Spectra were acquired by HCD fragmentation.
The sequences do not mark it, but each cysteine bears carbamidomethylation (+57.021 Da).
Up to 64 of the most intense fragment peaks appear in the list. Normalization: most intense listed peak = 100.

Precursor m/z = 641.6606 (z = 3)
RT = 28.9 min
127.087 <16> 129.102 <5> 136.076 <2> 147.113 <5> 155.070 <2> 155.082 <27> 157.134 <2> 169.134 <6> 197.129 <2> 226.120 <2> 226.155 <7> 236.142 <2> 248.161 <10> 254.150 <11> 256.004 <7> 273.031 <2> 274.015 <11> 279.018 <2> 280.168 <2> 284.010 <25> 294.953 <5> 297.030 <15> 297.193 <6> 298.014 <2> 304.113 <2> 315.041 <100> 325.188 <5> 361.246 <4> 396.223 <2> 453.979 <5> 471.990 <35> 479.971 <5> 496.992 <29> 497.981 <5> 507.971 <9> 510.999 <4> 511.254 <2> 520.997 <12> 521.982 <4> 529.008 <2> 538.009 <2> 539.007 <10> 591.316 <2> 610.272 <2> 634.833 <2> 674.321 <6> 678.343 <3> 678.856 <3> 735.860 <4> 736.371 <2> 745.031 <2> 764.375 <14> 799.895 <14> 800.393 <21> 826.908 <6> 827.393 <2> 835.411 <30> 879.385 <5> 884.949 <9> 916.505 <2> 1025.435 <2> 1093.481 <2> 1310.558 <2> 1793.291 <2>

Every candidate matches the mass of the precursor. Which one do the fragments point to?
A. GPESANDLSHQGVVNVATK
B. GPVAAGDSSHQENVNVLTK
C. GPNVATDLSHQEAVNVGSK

Candidate B: GPVAAGDSSHQENVNVLTK. b and y ion matches: 4 for A, 17 for B and 4 for C.

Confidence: confident
Fragment matches: 127.087 (a2), 129.102 (y1-H2O), 147.113 (y1), 155.082 (b2), 226.155 (a3), 236.142 (b3-H2O), 248.161 (y2), 254.150 (b3), 297.193 (a4), 325.188 (b4), 361.246 (y3), 396.223 (b5), 511.254 (int PVAAGD), 591.316 (y10^2), 634.833 (y11^2), 678.343 (y12^2), 735.860 (y13^2), 764.375 (y14^2), 799.895 (y15^2), 800.393 (y15^2 13C), 826.908 (y16-NH3^2), 835.411 (y16^2), 879.385 (b10), 884.949 (y17^2), 916.505 (y8)